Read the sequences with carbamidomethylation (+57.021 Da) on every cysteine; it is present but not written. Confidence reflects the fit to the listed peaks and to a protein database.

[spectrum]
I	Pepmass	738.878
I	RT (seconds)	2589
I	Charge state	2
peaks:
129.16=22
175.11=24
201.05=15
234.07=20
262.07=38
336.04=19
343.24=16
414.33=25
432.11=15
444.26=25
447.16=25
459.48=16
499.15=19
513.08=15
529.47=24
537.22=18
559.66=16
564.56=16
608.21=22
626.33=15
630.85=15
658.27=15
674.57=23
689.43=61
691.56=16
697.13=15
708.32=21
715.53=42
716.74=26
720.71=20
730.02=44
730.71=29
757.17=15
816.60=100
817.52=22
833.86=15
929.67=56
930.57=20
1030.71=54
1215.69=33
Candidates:
* CTGQTLTGEAIVAR	99%
Modified residues: only the fixed ones
Molecular formula: C60H105N19O22S
Theoretical neutral mass: 1475.7402 Da
Cleavages seen: 7 of 13
Precursor neutral mass: 1475.741 Da
Identified fragments:
y1 175.11
a2 234.07
b2 262.07
b4 447.16
y5 529.47
y7 715.53
p-H2O 2+ 730.02
y8 816.60
y8 M+1 817.52
y9 929.67
y9 M+1 930.57
y10 1030.71
y12 1215.69

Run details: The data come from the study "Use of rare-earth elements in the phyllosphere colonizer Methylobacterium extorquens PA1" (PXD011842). The sample was prepared from Methylorubrum extorquens PA1. The sample: strain: PA1; material: bacterial cells. Protease: trypsin. For these measurements the instrument was Orbitrap Fusion and fragmentation was done by HCD. Fragments were measured at unit resolution, so match them within 0.5 m/z.